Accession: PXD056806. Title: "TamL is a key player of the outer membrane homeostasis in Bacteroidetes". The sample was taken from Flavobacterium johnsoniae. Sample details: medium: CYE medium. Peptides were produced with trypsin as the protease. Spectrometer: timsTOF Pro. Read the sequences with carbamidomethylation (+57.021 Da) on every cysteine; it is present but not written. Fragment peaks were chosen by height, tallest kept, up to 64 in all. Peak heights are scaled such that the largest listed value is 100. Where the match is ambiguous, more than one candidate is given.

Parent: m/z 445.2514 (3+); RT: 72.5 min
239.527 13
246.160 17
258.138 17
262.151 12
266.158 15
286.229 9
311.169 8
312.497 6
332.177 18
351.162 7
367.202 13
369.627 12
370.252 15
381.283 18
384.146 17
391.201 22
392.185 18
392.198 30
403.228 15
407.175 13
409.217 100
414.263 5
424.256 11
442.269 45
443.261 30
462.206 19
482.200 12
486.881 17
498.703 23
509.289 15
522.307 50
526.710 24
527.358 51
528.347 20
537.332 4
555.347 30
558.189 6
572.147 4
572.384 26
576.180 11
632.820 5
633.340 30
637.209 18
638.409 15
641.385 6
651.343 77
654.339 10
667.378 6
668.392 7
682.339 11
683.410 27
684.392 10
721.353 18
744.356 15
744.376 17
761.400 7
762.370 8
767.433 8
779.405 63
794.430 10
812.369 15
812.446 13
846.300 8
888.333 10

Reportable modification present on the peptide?
No reportable modification.

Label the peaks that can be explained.
262.151: y2 +SR
409.217: y3 +F
522.307: y4 +L
651.343: y5 +E
779.405: y6 +Q
442.269: b4
555.347: b5 +L
683.410: b6 +Q
812.446: b7 +E
391.201: y3-H2O
392.198: y3-NH3
633.340: y5-H2O
761.400: y6-H2O
762.370: y6-NH3
311.169: b3-H2O
424.256: b4-H2O
537.332: b5-H2O
794.430: b7-H2O
527.358: a5
667.378: precursor²⁺

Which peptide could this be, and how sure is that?
1. KEALLQELFSR - 90%

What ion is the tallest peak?
It is y3 at m/z 409.217: the last 3 residues (FSR), charge 1+.

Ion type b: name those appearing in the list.
b4, b5, b6 and b7.

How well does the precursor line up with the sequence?
The mass error is -5.8 ppm, as the calculated m/z is 445.2540.

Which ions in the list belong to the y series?
y2, y3, y4, y5 and y6.